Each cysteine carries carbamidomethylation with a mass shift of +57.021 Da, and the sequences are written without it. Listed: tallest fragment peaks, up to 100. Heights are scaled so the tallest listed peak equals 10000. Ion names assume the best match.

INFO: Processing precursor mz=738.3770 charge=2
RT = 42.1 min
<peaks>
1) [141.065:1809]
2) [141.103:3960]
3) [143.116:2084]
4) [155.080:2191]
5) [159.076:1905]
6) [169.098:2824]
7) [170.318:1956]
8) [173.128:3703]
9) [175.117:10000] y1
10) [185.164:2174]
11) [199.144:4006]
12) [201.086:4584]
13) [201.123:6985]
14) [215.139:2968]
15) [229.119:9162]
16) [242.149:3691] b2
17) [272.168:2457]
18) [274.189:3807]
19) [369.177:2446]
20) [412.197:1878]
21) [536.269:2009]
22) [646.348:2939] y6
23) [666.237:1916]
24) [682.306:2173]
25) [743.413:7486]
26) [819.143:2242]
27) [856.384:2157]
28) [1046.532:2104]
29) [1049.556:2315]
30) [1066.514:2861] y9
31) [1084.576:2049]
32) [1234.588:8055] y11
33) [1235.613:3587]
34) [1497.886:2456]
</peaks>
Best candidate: LQPAYEQALETGR
Assignment confidence: 90%
Mods: none | Calculated mass: 1474.7416 Da | Error: -1.5 ppm | Matched intensity: 23% | Backbone bonds with an ion: 4 of 12 | Protein's organism: Mycobacterium tuberculosis | Measured neutral mass: 1474.739 Da | Residues whose order the peaks leave open: L1-Q2, P3-A4, Y5-Q7, A8-G12

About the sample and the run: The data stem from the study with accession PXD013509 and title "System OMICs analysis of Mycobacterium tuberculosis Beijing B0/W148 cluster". In terms of species, the sample is from Mycobacterium tuberculosis. The sample: material: cells; medium: Middlebrook 7H9 with OADC; extract: whole-cell lysate, in-gel trypsin digest. The enzyme used for digestion was trypsin. For these measurements the instrument was Q Exactive.